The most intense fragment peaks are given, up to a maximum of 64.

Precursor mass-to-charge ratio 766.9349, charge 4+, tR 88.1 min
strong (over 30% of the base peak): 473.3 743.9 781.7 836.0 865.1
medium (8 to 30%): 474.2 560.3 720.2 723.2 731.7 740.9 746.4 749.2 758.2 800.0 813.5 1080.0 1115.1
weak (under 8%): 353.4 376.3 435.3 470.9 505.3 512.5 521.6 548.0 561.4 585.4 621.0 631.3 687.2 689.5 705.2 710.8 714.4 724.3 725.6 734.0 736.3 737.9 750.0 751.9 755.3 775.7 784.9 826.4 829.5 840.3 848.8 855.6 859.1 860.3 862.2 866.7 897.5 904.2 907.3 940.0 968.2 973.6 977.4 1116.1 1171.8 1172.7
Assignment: [TMT6plex]-NGALVNAATAGAQETPLHLVALYSPK[TMT6plex]
Match probability: 0.99
Calculated monoisotopic mass: 3063.7123 Da
Mass error: -0.6 ppm
Bonds covered: 9 of 25
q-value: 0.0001
Protein match: Rabankyrin-5 (Ankfy1, Q810B6)
Organism: Mus musculus
Ions assigned:
- 376.3: y1
- 473.3: y2
- 560.3: y3
- 723.2: y4
- 734.0: y11^2
- 749.2: b14^2
- 800.0: b15^2
- 973.6: b18^2
- 1080.0: b20^2
- 1115.1: b21^2
- 1171.8: b22^2
- 865.1: y23^3 or b24^3
- 474.2: y2 iso1
- 561.4: y3 iso1
- 724.3: y4 iso1

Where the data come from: In terms of species, the sample is from Mus musculus. Protease: trypsin. Peptides were fragmented with CID. Expect fragment mass errors of up to 0.5 m/z.